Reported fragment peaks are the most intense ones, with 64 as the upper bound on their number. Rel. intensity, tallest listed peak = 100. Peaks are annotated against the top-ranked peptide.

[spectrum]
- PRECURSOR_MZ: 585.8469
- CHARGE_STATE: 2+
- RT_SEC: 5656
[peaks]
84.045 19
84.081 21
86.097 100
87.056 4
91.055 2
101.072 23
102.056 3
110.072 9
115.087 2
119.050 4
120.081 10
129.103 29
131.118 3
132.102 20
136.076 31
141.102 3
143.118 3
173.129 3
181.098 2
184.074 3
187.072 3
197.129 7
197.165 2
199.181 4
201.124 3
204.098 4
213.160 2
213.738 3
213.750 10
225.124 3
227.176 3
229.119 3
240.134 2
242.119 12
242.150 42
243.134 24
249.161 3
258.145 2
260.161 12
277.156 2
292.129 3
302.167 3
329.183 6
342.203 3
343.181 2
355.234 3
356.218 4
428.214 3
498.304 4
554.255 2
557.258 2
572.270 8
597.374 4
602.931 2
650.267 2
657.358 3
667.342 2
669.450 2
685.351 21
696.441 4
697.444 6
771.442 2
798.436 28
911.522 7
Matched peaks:
- 132.102: y1 +L
- 260.161: y2 +Q
- 258.145: b2 +KE
- 329.183: b3 +A
- 572.270: b5 +QD
- 685.351: b6 +I
- 343.181: b6^2+
- 798.436: b7 +I
- 911.522: b8 +L
- 242.150: y2-H2O
- 243.134: y2-NH3
- 355.234: y3-H2O
- 356.218: y3-NH3
- 240.134: b2-H2O
- 554.255: b5-H2O
- 667.342: b6-H2O
- 657.358: a6
- 199.181: internal II-CO
- 201.124: internal DI-CO
- 227.176: internal II
- 229.119: internal DI
- 342.203: internal DII
- 428.214: internal AQDI
- 84.045: Imm-E-H2O
- 84.081: Imm-K-NH3
- 86.097: Imm-L/I
- 101.072: Imm-Q
- 102.056: Imm-E
Assignment: KEAQDIILQL
ID confidence: 0.90
Molecular formula: C52H91N13O17; Theoretical neutral mass: 1169.6656 Da; Mass error: +11.7 ppm; Bonds covered: 7 of 9; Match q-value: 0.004; Source protein: Shugoshin 1 (SGO1, Q5FBB7); Position in protein: 76-85; Precursor neutral mass: 1169.679 Da; Residues the ladder does not order: K1-E2, Q4-D5

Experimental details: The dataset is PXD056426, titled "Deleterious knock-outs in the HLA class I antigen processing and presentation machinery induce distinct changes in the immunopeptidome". The sample is from Homo sapiens. Which protease was used? None; the peptides were measured undigested. The measurements used Q Exactive HF as the mass spectrometer and HCD for fragmentation.